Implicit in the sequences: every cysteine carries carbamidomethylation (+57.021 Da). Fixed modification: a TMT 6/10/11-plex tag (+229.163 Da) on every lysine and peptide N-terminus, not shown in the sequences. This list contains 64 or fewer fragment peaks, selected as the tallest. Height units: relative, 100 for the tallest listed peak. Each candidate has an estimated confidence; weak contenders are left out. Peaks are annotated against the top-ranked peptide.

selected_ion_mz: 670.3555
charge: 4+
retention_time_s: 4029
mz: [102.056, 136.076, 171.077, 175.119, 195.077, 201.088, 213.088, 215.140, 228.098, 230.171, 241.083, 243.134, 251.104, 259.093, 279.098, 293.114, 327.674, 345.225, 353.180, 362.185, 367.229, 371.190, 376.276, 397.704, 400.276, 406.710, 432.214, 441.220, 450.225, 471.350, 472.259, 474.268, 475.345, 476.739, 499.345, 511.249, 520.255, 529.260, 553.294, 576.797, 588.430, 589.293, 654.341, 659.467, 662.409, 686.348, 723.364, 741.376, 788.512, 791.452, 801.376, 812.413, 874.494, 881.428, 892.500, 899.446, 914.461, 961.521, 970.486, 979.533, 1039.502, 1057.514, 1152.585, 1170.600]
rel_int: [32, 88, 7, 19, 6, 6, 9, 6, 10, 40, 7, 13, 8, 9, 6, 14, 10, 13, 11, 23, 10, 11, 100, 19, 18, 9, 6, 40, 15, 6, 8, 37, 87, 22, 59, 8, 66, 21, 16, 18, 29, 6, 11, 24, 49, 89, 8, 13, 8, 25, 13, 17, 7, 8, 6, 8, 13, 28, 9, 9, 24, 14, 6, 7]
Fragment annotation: imm E = 102.06, imm Y = 136.08, internal EA = 201.09, internal LE-CO = 215.14, tag ion = 230.17, internal EE-H2O = 241.08, internal LE = 243.13, internal DY-CO = 251.10, internal EE = 259.09, internal DY = 279.10, internal YE = 293.11, b4 2+ = 327.67, b5-H2O 2+ = 362.19, b1 = 367.23, b5 2+ = 371.19, y1 = 376.28, b6-H2O 2+ = 397.70, b6 2+ = 406.71, b7-H2O 2+ = 441.22, b7 2+ = 450.23, y2 = 475.35, b8-H2O 2+ = 476.74, b9-H2O 2+ = 520.26, b9 2+ = 529.26, b3 = 553.29, b10-H2O 2+ = 576.80, y3 = 588.43, b4 = 654.34, y4 = 659.47, b5-H2O = 723.36, b5 = 741.38, y5 = 788.51, b6 = 812.41, b7-H2O = 881.43, b7 = 899.45, b8 = 970.49, b9-H2O = 1039.50, b9 = 1057.51, b10-H2O = 1152.59, b10 = 1170.60
Peptide: HGETSASASLLEEADYEALVK - firm, 99%
Calculated monoisotopic mass: 2677.3852 Da | Cleavages seen: 14 of 20 | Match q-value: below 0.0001 | Taxon: Mus musculus | Neutral mass: 2677.393 Da

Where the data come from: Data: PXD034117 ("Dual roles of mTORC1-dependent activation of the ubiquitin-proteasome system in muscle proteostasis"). This sample is of Mus musculus origin. Proteins were cut into peptides with trypsin. The instrument used was Q Exactive HF.